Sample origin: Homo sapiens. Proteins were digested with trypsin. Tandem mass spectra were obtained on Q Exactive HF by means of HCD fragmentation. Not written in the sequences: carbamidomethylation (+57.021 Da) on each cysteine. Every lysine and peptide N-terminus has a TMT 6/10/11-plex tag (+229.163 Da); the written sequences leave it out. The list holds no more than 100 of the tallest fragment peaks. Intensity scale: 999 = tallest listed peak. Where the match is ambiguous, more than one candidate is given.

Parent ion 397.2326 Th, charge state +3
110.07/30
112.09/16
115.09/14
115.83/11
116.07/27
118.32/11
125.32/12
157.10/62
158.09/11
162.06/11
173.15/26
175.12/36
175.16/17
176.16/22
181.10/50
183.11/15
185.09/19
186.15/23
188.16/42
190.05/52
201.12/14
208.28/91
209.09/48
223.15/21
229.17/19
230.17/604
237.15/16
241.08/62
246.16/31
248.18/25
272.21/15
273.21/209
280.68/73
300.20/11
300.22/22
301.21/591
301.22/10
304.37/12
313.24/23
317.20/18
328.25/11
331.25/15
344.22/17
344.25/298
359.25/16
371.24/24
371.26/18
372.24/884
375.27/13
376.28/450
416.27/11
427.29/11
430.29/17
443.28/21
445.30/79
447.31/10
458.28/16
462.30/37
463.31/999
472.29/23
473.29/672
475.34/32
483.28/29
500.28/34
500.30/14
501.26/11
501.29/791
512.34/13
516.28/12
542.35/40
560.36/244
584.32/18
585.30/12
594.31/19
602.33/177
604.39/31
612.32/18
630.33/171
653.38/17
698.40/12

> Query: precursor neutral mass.
The value is 1188.676 Da, the product of (m/z − 1.00728) and 3.

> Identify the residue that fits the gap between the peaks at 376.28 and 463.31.
It works out to 87.03, which fits serine (S) (residue mass 87.03).

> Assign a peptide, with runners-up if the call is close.
AAEEPSK
Confidence: 99%
Could also be: none

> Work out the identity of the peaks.
376.28 y1, 463.31 y2, 560.36 y3, 280.68 y3 2+, 301.21 b1, 372.24 b2, 501.29 b3, 630.33 b4, 359.25 y1-NH3, 445.30 y2-H2O, 223.15 y2-H2O 2+, 542.35 y3-H2O, 483.28 b3-H2O, 612.32 b4-H2O, 273.21 a1, 344.25 a2, 473.29 a3, 602.33 a4, 157.10 int. PS-CO, 185.09 int. PS, 230.17 whole tag

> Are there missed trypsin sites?
Zero.

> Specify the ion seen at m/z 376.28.
For m/z 376.28, the assignment is y1: the last residue (K), charge 1+.